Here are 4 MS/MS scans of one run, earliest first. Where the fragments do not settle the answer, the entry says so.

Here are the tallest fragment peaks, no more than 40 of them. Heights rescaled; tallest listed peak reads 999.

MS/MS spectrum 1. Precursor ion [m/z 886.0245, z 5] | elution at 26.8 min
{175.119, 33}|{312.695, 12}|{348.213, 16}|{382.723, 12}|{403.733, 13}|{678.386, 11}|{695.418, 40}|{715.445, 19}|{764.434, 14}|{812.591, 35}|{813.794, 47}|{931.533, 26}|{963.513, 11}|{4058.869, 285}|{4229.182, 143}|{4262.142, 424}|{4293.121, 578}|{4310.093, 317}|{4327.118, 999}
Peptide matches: unassigned
Observed mass: 4425.086 Da

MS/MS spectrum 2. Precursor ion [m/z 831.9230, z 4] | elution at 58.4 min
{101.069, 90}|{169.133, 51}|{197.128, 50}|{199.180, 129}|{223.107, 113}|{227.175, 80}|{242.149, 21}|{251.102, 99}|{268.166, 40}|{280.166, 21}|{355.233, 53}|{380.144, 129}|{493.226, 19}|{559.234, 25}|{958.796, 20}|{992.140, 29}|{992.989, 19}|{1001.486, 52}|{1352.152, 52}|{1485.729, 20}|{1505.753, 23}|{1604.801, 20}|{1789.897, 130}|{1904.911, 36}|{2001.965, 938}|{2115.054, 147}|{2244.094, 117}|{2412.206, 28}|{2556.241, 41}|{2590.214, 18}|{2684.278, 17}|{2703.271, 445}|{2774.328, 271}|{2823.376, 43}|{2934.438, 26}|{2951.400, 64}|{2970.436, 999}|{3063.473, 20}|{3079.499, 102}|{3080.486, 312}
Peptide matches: unidentified
Observed mass: 3323.663 Da

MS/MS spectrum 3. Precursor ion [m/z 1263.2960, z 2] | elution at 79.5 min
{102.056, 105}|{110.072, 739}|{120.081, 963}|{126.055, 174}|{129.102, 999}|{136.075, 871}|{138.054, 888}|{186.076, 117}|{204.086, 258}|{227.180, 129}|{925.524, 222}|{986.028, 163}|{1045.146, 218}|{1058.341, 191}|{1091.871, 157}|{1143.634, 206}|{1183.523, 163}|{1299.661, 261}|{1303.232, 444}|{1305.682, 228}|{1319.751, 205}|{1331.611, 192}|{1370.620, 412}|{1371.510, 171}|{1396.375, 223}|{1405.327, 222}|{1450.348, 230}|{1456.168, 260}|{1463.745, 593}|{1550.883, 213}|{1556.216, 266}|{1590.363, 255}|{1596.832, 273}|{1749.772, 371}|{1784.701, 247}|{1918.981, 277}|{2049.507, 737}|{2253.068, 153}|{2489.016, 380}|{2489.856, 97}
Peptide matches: unassigned
Observed mass: 2524.577 Da

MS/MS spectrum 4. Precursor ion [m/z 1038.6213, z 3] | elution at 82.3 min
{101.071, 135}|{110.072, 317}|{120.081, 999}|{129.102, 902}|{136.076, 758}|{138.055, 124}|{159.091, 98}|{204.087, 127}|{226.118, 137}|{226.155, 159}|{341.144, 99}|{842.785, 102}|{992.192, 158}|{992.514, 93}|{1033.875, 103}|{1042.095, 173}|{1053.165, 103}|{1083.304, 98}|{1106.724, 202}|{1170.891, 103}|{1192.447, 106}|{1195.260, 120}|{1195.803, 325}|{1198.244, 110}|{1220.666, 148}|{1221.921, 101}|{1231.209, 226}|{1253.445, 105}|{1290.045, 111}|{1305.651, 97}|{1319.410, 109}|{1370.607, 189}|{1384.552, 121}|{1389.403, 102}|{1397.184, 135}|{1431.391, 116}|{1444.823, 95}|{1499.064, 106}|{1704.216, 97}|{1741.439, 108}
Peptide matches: no reliable match
Observed mass: 3112.842 Da

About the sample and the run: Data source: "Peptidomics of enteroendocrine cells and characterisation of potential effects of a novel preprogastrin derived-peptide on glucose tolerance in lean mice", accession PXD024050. The sample analysed here came from Mus musculus. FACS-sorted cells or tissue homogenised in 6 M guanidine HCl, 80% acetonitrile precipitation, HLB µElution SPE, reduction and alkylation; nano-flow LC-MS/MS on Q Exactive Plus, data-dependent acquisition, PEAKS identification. The samples were not digested with a protease.